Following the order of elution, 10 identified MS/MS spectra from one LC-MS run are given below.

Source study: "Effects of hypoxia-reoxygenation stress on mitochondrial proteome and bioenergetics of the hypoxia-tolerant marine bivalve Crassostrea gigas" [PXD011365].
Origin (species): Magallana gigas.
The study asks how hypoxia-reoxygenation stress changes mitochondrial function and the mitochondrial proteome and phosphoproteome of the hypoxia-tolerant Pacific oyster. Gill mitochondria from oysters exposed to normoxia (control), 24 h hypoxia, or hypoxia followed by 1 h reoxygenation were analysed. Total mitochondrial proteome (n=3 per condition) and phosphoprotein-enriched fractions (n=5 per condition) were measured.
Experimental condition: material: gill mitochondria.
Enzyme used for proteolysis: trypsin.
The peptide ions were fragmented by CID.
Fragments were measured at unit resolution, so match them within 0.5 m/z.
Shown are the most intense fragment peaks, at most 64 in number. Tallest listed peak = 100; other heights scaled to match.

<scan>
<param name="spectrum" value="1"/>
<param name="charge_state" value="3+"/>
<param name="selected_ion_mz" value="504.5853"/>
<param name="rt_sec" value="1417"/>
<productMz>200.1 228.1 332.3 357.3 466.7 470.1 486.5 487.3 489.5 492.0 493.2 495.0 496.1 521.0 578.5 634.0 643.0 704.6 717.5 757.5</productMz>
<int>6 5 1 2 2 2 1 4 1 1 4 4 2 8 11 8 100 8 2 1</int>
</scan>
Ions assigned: 643.0 is y(11)++ | 578.5 is y(10)++ | 521.0 is y(9)++ | 634.0 is y(11)-H2O++ | 200.1 is a(2)+ | 228.1 is b(2)+
Interpretation: NIEDPTETSPRPR 90%
Matched intensity: 80%
Cleavages seen: 3 of 12
Measured neutral mass: 1510.734 Da
Order not shown by the fragments: N1-I2, P5-R13

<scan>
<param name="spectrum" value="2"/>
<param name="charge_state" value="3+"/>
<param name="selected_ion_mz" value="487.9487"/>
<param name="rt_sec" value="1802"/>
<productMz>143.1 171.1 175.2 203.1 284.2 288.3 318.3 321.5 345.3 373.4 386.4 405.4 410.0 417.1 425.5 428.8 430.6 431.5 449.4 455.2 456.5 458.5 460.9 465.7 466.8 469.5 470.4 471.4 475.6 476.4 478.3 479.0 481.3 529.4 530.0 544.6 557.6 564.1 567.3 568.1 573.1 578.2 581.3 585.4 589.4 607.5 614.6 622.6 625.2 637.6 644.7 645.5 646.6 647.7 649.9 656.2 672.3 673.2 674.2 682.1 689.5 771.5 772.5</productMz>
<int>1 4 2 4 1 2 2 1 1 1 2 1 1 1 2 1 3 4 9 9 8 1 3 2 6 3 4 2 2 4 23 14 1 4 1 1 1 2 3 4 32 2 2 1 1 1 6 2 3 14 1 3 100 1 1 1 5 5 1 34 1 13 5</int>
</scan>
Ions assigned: 646.6 is y(12)++ | 682.1 is y(13)++ | 573.1 is y(11)++ or b(6)+ | 478.3 is b(10)-H2O++ | 637.6 is y(12)-H2O++ | 771.5 is y(7)-NH3+ | 449.4 is y(13)-NH3+++ or y(13)-H2O+++ | 455.2 is y(13)+++ | 772.5 is y(7)-NH3+ 13C | 529.4 is y(10)++ | 171.1 is b(2)+
Interpretation: VAM(+15.99)SPATVTVLTKK 99%
Matched intensity: 65%
Cleavages seen: 3 of 13
Measured neutral mass: 1460.824 Da
Order not shown by the fragments: M3-S4, P5-K14

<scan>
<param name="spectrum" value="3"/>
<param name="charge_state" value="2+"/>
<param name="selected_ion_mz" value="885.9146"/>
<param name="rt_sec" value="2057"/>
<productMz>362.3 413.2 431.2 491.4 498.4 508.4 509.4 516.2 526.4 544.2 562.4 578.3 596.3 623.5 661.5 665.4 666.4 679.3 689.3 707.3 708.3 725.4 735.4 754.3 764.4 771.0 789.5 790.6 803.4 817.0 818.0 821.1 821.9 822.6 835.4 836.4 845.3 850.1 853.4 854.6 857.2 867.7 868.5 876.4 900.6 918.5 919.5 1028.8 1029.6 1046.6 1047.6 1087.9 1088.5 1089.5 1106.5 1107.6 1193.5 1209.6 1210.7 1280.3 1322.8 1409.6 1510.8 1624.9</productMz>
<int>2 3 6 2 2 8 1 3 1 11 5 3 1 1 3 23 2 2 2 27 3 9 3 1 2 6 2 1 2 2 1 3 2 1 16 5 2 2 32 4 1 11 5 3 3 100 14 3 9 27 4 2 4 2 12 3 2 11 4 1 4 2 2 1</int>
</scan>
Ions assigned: 918.5 is y(9)+ | 853.4 is b(7)+ | 707.3 is b(6)-H2O+ | 1046.6 is y(10)+ | 665.4 is y(6)+ | 835.4 is b(7)-H2O+ | 919.5 is y(9)+ 13C | 1106.5 is b(10)+ | 1209.6 is y(11)+ | 544.2 is b(5)-H2O+ | 725.4 is b(6)+ | 1029.6 is y(10)-NH3+ | 431.2 is b(4)-H2O+ | 771.0 is y(14)++ | 562.4 is b(5)+ | 854.6 is b(7)+ 13C | 1088.5 is b(10)-H2O+ | 1322.8 is y(12)+ | 1210.7 is y(11)+ 13C | 1047.6 is y(10)+ 13C | 578.3 is y(5)+ | 708.3 is b(6)-H2O+ 13C | 900.6 is y(9)-H2O+ | 1107.6 is b(10)+ 13C | 735.4 is y(13)++ | 1193.5 is b(11)+ | 764.4 is y(7)+ | 666.4 is y(6)+ 13C
Interpretation: ETAM(+15.99)LYQPGVSSETNK 99%
Matched intensity: 80%
Cleavages seen: 9 of 15
Measured neutral mass: 1769.815 Da
Order not shown by the fragments: E1-T2, P8-G9, S12-K16

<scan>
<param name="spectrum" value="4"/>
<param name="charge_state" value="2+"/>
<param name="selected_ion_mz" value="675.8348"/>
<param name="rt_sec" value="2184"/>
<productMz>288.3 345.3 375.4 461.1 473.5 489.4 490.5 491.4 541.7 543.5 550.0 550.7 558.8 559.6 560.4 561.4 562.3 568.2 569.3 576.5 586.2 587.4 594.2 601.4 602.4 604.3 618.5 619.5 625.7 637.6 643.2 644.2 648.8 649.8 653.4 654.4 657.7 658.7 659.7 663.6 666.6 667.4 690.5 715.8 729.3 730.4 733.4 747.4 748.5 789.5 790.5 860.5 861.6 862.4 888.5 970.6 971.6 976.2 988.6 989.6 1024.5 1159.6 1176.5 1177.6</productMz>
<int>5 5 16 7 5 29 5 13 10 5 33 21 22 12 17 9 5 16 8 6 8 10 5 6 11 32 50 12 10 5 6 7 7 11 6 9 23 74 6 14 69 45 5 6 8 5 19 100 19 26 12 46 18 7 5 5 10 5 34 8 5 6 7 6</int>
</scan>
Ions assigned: 747.4 is y(6)+ | 666.6 is prec-H2O++ | 618.5 is y(5)+ | 860.5 is y(7)+ | 988.6 is y(8)+ | 550.0 is y(9)-H2O++ | 604.3 is b(5)+ | 489.4 is y(4)+ | 558.8 is y(9)++ | 733.4 is b(6)+ | 748.5 is y(6)+ 13C | 861.6 is y(7)+ 13C | 375.4 is y(3)+ | 491.4 is b(4)+ | 619.5 is y(5)+ 13C | 602.4 is y(10)++ | 971.6 is y(8)-NH3+ | 587.4 is b(5)-NH3+ | 989.6 is y(8)+ 13C | 1176.5 is b(10)+ | 1177.6 is b(10)+ 13C | 601.4 is y(5)-NH3+ | 1159.6 is b(10)-NH3+ | 576.5 is a(5)+ | 345.3 is b(3)-H2O+ | 288.3 is y(2)+ | 490.5 is y(4)+ 13C | 970.6 is y(8)-H2O+
Interpretation: FSQQLEENSLR 99%
Matched intensity: 58%
Cleavages seen: 10 of 10
Measured neutral mass: 1349.655 Da
Order not shown by the fragments: none

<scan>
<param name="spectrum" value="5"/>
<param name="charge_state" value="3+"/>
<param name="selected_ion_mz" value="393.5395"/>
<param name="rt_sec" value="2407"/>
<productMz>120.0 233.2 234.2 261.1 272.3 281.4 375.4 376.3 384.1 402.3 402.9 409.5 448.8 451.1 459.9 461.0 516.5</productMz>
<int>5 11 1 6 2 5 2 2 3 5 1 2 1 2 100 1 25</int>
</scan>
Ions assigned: 459.9 is y(8)++ | 516.5 is y(9)++ | 233.2 is a(2)+ | 261.1 is b(2)+ | 402.3 is y(7)++ | 376.3 is b(3)+ | 375.4 is y(3)+
Interpretation: FLDISNNDLK 90%
Matched intensity: 86%
Cleavages seen: 4 of 9
Measured neutral mass: 1177.597 Da
Order not shown by the fragments: I4-N7, D8-K10

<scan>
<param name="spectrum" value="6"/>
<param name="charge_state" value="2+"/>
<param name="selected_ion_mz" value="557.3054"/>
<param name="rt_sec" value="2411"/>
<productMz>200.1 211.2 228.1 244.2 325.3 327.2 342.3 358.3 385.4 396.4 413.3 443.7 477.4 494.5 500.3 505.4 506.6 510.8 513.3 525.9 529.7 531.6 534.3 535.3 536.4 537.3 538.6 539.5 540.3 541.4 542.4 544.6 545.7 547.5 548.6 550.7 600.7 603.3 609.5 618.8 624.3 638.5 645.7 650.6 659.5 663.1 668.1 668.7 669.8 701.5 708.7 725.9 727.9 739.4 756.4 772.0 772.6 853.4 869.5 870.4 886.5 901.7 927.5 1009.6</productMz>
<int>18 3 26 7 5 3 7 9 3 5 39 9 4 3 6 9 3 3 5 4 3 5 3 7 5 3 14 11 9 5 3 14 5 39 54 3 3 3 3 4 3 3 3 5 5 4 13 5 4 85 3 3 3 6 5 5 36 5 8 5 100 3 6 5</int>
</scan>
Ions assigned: 886.5 is y(8)+ | 701.5 is y(6)+ | 548.6 is prec-H2O++ | 413.3 is b(4)+ | 772.6 is y(7)+ | 228.1 is b(2)+ | 200.1 is a(2)+ | 358.3 is y(3)+ | 505.4 is y(4)+ | 443.7 is y(8)++ | 869.5 is y(8)-NH3+ | 244.2 is y(2)+ | 342.3 is b(3)+ | 739.4 is b(7)-NH3+ | 396.4 is b(4)-NH3+ | 325.3 is b(3)-NH3+ | 756.4 is b(7)+ | 609.5 is b(6)+ | 211.2 is b(2)-NH3+ | 506.6 is y(4)+ 13C | 385.4 is a(4)+
Interpretation: NLNAPVFNPK 99%
Matched intensity: 64%
Cleavages seen: 6 of 9
Measured neutral mass: 1112.596 Da
Order not shown by the fragments: N1-L2, P5-V6, P9-K10

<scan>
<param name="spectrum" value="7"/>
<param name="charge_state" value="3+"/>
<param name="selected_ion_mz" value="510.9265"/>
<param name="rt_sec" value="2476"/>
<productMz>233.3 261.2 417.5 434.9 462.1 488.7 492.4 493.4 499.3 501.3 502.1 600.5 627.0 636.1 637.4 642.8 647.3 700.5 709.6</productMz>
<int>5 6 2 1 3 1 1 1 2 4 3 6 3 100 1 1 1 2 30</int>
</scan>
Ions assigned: 636.1 is y(11)++ | 709.6 is y(12)++ | 261.2 is b(2)+ | 600.5 is y(10)++ | 233.3 is a(2)+ | 627.0 is y(11)-H2O++
Interpretation: IFASDEYESTLKK 90%
Matched intensity: 86%
Cleavages seen: 3 of 12
Measured neutral mass: 1529.758 Da
Order not shown by the fragments: S4-K13

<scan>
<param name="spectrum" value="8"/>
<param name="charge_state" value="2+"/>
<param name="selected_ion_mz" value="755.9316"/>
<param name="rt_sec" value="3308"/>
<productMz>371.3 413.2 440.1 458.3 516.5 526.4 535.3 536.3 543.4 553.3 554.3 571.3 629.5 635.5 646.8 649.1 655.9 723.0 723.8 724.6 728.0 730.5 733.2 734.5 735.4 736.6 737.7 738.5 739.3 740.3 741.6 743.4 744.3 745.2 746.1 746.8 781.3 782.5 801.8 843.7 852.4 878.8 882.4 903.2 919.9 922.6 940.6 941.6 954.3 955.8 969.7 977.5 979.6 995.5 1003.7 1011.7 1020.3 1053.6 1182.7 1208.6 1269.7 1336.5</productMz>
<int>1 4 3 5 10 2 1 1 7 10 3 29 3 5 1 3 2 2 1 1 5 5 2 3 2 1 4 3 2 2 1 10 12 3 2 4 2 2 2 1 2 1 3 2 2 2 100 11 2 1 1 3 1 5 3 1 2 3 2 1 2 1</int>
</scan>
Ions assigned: 940.6 is y(8)+ | 571.3 is b(5)+ | 941.6 is y(8)+ 13C | 553.3 is b(5)-H2O+ | 516.5 is y(4)+ | 543.4 is a(5)+ | 730.5 is y(6)+ | 458.3 is b(4)+ | 995.5 is b(9)+ | 440.1 is b(4)-H2O+ | 1053.6 is y(9)+ | 629.5 is y(5)+ | 977.5 is b(9)-H2O+ | 882.4 is b(8)+ | 781.3 is b(7)+ | 1182.7 is y(10)+
Interpretation: LSQEIPLTINVQR 99%
Matched intensity: 64%
Cleavages seen: 6 of 12
Measured neutral mass: 1509.849 Da
Order not shown by the fragments: L1-Q3, P6-L7, N10-R13

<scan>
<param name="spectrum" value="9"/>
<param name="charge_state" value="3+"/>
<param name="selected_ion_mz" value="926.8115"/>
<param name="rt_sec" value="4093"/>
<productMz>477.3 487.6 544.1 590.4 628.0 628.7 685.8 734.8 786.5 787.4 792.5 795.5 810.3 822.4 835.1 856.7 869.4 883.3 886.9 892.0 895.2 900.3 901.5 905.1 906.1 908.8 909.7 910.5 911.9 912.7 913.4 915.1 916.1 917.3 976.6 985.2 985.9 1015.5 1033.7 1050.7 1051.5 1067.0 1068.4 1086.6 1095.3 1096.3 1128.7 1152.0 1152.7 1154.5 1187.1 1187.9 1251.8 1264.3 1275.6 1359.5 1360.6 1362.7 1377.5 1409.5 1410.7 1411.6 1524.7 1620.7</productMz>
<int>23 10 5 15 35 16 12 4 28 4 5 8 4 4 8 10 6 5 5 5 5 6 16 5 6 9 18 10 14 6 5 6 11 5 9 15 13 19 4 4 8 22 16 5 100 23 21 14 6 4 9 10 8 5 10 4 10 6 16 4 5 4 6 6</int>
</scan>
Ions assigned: 1095.3 is y(19)++ | 628.0 is y(11)++ | 477.3 is b(4)+ | 1067.0 is y(18)++ | 590.4 is b(5)+ | 985.2 is y(17)++ | 1152.0 is y(20)++ | 685.8 is y(12)++ | 487.6 is y(8)++ | 856.7 is y(15)++ | 1187.1 is y(21)++ | 1251.8 is y(22)++ | 835.1 is y(22)+++ | 1524.7 is b(13)+ | 1086.6 is y(9)+ | 544.1 is y(9)++ | 792.5 is b(7)-H2O+ | 1409.5 is b(12)+ | 810.3 is b(7)+
Interpretation: LYEAIGYQENEVDPALPREFVAVR 90%
Matched intensity: 43%
Cleavages seen: 11 of 23
Measured neutral mass: 2777.413 Da
Order not shown by the fragments: L1-Y2, Q8-E9, N10-V12, P14-A15, P17-R24

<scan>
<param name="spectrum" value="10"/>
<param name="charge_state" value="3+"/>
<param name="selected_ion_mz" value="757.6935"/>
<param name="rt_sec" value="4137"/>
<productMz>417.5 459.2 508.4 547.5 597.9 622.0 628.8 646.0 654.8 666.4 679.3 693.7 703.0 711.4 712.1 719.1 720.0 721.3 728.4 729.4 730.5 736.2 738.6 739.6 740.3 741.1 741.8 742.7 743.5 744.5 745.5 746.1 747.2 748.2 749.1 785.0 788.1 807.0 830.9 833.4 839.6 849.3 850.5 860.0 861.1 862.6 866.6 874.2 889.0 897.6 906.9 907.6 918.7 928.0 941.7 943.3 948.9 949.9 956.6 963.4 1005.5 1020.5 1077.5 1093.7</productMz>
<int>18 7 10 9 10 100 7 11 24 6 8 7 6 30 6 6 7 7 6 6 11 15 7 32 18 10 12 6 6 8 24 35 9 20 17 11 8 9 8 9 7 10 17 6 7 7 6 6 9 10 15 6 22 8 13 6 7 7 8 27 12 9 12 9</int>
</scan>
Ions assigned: 746.1 is y(7)+ | 711.4 is y(13)++ | 963.4 is b(8)+ | 654.8 is y(12)++ | 417.5 is y(8)++ or y(4)+ | 850.5 is b(7)+ | 906.9 is y(16)++ | 1077.5 is b(9)+ | 785.0 is y(14)++ | 597.9 is y(11)++ | 1020.5 is b(18)++ | 547.5 is y(10)++ | 747.2 is y(7)+ 13C | 833.4 is y(8)+ | 928.0 is b(16)++ | 956.6 is b(17)++ | 720.0 is b(12)++ | 459.2 is b(4)+ | 729.4 is y(7)-NH3+ | 728.4 is y(7)-H2O+
Interpretation: NEQSPFFINTPYSESLGQGR 90%
Matched intensity: 34%
Cleavages seen: 11 of 19
Measured neutral mass: 2270.059 Da
Order not shown by the fragments: N1-S4, P5-F6, P11-Y12, E14-L16, G19-R20